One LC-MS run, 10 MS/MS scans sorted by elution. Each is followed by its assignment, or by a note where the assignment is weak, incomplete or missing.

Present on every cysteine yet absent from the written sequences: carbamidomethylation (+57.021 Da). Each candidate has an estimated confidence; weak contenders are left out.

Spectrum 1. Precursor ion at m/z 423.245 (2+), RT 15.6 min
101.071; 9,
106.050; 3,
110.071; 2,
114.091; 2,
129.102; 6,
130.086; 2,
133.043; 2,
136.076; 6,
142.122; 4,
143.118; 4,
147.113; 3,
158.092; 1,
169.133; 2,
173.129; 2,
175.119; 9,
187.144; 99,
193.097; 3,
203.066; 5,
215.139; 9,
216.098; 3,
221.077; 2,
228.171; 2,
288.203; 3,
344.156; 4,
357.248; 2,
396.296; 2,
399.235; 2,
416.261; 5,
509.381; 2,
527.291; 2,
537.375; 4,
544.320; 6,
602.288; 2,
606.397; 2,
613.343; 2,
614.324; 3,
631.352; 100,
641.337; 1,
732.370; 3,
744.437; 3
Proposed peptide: TISQQLR
Confidence: 99%
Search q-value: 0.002
Observed mass: 844.475 Da
Ions assigned: 101.07 -> Q immonium | 158.09 -> y1-NH3 | 175.12 -> y1 | 187.14 -> a2 | 215.14 -> b2 | 216.10 -> int. SQ | 288.20 -> y2 | 344.16 -> int. SQQ | 399.24 -> y3-NH3 | 416.26 -> y3 | 527.29 -> y4-NH3 | 544.32 -> y4 | 613.34 -> y5-H2O | 614.32 -> y5-NH3 | 631.35 -> y5 | 744.44 -> y6

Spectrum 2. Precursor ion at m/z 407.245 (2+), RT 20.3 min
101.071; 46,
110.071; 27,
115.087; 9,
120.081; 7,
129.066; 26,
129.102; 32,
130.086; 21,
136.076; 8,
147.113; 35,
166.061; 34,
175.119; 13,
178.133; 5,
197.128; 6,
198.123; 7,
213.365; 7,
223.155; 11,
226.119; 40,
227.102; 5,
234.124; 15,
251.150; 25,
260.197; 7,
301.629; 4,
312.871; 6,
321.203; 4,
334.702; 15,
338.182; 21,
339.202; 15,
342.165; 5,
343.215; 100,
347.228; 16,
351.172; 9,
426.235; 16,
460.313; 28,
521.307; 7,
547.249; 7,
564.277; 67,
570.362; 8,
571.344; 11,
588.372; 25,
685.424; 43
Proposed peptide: GAPQISIK
Confidence: 99%
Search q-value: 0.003
Observed mass: 812.475 Da
Ions assigned: 101.07 -> a2 | 129.07 -> b2 | 129.10 -> y1-H2O | 130.09 -> y1-NH3 | 147.11 -> y1 | 198.12 -> a3 | 226.12 -> b3 | 260.20 -> y2 | 334.70 -> y6-NH3^2 | 339.20 -> int. PQI | 343.22 -> y6^2 | 347.23 -> y3 | 426.24 -> int. PQIS | 460.31 -> y4 | 570.36 -> y5-H2O | 571.34 -> y5-NH3 | 588.37 -> y5 | 685.42 -> y6

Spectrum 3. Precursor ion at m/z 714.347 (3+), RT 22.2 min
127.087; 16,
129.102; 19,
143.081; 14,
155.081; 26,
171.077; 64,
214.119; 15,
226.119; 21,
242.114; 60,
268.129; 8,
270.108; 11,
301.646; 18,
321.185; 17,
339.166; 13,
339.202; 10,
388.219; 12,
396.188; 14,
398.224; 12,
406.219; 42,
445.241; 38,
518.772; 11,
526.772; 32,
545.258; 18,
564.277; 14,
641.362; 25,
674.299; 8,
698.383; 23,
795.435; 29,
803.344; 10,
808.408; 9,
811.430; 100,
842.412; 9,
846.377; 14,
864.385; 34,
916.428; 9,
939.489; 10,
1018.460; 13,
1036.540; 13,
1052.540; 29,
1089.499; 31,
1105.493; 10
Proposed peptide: GEGGPAGPP(ox)GAPGAP(ox)GAP(ox)GPVGPSGK
Confidence: 30%
Runners-up: GEGGPAGPP(ox)GAP(ox)GAPGAP(ox)GPVGPSGK (5%)
Too few site-determining ions to place the modification firmly.
Observed mass: 2140.019 Da
Ions assigned for the first candidate: 127.09 -> int. GP-CO | 129.10 -> y1-H2O | 143.08 -> int. P(ox)G-CO | 155.08 -> int. GP | 171.08 -> int. P(ox)G | 214.12 -> y5-H2O^2 | 226.12 -> int. GPA | 242.11 -> int. P(ox)GA | 268.13 -> int. GPP(ox) | 321.19 -> y7^2 | 339.17 -> int. AGPP(ox) | 388.22 -> y4 | 396.19 -> int. P(ox)GAPG | 406.22 -> y9^2 | 445.24 -> y5 | 526.77 -> y12^2 | 641.36 -> y7 | 698.38 -> y8 | 808.41 -> y19^2 | 811.43 -> y9 | 846.38 -> b11-H2O | 864.39 -> b11 | 939.49 -> y11 | 1018.46 -> b13 | 1052.54 -> y12 | 1089.50 -> b14

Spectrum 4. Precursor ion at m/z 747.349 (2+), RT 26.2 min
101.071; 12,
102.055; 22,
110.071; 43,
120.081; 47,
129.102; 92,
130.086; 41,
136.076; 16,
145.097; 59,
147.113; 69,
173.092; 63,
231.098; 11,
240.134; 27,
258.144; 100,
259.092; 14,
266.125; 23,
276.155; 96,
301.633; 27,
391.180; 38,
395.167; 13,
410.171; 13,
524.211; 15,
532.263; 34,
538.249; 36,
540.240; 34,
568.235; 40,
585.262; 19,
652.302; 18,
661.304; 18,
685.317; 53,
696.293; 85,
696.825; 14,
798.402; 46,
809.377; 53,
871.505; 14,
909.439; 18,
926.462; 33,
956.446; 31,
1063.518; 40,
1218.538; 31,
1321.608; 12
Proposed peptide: TAEEHQIFFDEK
Confidence: 99%
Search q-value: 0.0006
Organism: Xenopus laevis
Observed mass: 1492.683 Da
Ions assigned: 101.07 -> Q immonium | 102.06 -> E immonium | 110.07 -> H immonium | 120.08 -> F immonium | 129.10 -> y1-H2O | 130.09 -> y1-NH3 | 145.10 -> a2 | 147.11 -> y1 | 173.09 -> b2 | 231.10 -> int. EE-CO | 258.14 -> y2-H2O | 259.09 -> int. EE | 266.13 -> int. HQ | 276.16 -> y2 | 391.18 -> y3 | 395.17 -> int. EHQ | 410.17 -> int. FFD | 524.21 -> int. EEHQ | 532.26 -> y8^2 | 538.25 -> y4 | 540.24 -> a5 | 568.24 -> b5 | 652.30 -> y10-H2O^2 | 661.30 -> y10^2 | 685.32 -> y5 | 696.29 -> b6 | 696.83 -> y11^2 | 798.40 -> y6 | 809.38 -> b7 | 909.44 -> y7-NH3 | 926.46 -> y7 | 956.45 -> b8 | 1063.52 -> y8 | 1218.54 -> b10 | 1321.61 -> y10

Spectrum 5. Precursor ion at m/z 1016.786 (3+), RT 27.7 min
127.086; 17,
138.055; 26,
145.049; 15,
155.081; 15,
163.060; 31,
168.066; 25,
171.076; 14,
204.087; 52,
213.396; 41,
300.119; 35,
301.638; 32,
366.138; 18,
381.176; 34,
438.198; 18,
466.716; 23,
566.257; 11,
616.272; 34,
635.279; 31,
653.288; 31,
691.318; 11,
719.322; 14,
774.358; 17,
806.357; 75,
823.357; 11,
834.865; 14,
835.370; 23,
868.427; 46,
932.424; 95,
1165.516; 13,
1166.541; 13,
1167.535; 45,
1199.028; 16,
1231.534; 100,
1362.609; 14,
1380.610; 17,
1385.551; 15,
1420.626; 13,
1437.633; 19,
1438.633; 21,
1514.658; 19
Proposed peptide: GPP(ox)GPSGSP(ox)GPQGFQGPPGEP(ox)GEPGSSGAM(ox)GPR
Confidence: 35%
Observed mass: 3047.336 Da
Ions assigned: 127.09 -> a2 | 155.08 -> b2 | 171.08 -> int. P(ox)G | 300.12 -> int. GEP(ox) | 381.18 -> int. PPGE | 466.72 -> y10^2 | 566.26 -> b7 | 616.27 -> y13^2 | 635.28 -> b8-H2O | 653.29 -> b8 | 691.32 -> y7 | 774.36 -> y17-CH4SO^2 | 806.36 -> y17^2 | 823.36 -> b10 | 834.87 -> y18^2 | 835.37 -> y9 | 868.43 -> y10-CH4SO | 932.42 -> y10 | 1167.54 -> y13-CH4SO | 1231.53 -> y13 | 1362.61 -> y29^2 | 1380.61 -> b15 | 1437.63 -> b16 | 1438.63 -> y31-H2O^2 | 1514.66 -> y16

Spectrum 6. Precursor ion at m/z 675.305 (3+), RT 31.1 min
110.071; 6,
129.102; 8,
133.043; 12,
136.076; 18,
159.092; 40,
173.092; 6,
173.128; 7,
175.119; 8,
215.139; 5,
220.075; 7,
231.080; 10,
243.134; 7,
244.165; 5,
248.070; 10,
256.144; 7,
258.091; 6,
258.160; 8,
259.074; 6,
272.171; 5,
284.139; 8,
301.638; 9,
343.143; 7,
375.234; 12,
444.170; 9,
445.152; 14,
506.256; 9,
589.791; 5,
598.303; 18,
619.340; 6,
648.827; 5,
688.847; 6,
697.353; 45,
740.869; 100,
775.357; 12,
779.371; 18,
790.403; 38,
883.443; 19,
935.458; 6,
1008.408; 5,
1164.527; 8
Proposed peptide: unassigned
Observed mass: 2022.893 Da

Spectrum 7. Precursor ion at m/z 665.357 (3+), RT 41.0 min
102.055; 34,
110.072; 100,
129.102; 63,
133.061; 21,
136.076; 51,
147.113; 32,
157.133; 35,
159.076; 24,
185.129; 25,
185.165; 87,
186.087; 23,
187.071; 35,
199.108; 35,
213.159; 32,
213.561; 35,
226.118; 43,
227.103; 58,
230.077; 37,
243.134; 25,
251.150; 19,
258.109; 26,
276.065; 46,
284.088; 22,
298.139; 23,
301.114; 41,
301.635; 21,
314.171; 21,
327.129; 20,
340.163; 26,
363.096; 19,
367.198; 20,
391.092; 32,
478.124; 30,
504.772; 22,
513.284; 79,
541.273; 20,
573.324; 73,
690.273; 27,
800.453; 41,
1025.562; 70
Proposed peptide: LANNQLESVPQNLPESLK
Confidence: 90%
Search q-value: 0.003
Observed mass: 1993.049 Da
Ions assigned: 102.06 -> E immonium | 129.10 -> y1-H2O | 147.11 -> y1 | 157.13 -> a2 | 185.13 -> b2 | 340.16 -> int. PQN | 504.77 -> y9-NH3^2 | 513.28 -> y9^2 | 541.27 -> b5 | 573.32 -> y5 | 800.45 -> y7 | 1025.56 -> y9

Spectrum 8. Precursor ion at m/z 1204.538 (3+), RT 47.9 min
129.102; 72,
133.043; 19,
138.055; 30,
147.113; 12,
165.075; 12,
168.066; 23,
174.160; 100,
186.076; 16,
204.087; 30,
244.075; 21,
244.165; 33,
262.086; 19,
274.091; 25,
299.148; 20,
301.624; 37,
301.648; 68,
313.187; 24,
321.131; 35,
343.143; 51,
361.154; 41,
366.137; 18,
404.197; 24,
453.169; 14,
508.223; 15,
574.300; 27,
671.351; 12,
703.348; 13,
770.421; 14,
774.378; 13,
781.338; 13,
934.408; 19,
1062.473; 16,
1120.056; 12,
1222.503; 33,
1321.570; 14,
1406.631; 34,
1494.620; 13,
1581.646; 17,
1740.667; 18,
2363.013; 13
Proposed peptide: CTVFYGAPSKPNFVSTLCSGDVCQCAEGLCPK with an M+2 precursor
Confidence: 85%
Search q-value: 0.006
Observed mass: 3610.592 Da (M+2 peak)
Ions assigned: 129.10 -> y1-H2O | 133.04 -> a1 | 147.11 -> y1 | 244.08 -> b2-H2O | 244.17 -> y2 | 262.09 -> b2 | 313.19 -> int. PSK | 343.14 -> b3-H2O | 361.15 -> b3 | 404.20 -> y3 | 508.22 -> b4 | 574.30 -> y5 | 671.35 -> int. PSKPNF | 703.35 -> y6 | 774.38 -> y7 | 781.34 -> b7-H2O | 934.41 -> y8 | 1062.47 -> y9 | 1222.50 -> y10 | 1321.57 -> y11 | 1740.67 -> y15

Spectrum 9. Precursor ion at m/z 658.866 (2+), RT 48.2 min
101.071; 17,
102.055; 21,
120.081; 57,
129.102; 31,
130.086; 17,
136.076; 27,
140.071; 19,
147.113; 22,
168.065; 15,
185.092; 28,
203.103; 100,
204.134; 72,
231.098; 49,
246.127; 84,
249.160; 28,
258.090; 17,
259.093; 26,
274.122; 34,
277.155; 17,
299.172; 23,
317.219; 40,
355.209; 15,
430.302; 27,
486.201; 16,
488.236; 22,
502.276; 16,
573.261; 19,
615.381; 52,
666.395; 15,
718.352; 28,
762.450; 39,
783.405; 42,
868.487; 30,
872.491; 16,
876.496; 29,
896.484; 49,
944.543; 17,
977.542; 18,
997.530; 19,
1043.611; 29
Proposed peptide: CIVEVLSNALAK
Confidence: 55%
Observed mass: 1315.717 Da
Ions assigned: 102.06 -> E immonium | 129.10 -> y1-H2O | 130.09 -> y1-NH3 | 147.11 -> y1 | 246.13 -> a2 | 274.12 -> b2 | 783.41 -> b7-H2O | 944.54 -> y9 | 1043.61 -> y10

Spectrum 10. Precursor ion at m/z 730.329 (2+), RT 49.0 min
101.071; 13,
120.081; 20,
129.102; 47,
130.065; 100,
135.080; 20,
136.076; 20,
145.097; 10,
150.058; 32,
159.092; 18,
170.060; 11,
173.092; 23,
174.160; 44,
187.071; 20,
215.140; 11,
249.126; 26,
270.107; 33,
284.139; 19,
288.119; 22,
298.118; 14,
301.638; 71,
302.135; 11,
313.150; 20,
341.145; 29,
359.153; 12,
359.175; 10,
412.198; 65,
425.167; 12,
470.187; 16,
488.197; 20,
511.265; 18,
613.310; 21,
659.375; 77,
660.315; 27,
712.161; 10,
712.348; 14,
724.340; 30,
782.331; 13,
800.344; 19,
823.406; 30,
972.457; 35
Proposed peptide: GETAEPGSAPWQVM
Confidence: 99%
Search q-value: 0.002
Organism: Xenopus laevis
Observed mass: 1458.643 Da
Ions assigned: 101.07 -> Q immonium | 150.06 -> y1 | 159.09 -> W immonium | 187.07 -> b2 | 249.13 -> y2 | 270.11 -> b3-H2O | 288.12 -> b3 | 302.14 -> int. ETA | 313.15 -> int. PGSA | 341.15 -> b4-H2O | 359.15 -> b4 | 359.18 -> y3-H2O | 412.20 -> int. PWQ | 470.19 -> b5-H2O | 488.20 -> b5 | 511.27 -> int. PWQV | 660.32 -> y5 | 782.33 -> b9-H2O | 800.34 -> b9 | 972.46 -> y9

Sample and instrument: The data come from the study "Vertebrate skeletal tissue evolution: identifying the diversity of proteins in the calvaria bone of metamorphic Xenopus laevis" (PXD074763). The sample derives from Xenopus laevis. Stage NF60 calvaria cleaned with collagenase/trypsin and dried, chondroitinase-treated, then extracted sequentially with 4 M guanidine (E1) and 0.5 M EDTA (E2). SP3 cleanup and trypsin digestion, reversed-phase nanoLC on UltiMate 3000 with Q Exactive HF-X, HCD. The sample: material: calvaria bone (frontoparietal); time: stage NF60 (metamorphic tadpole). The digestion used trypsin. Which instrument and fragmentation? Q Exactive HF-X and HCD.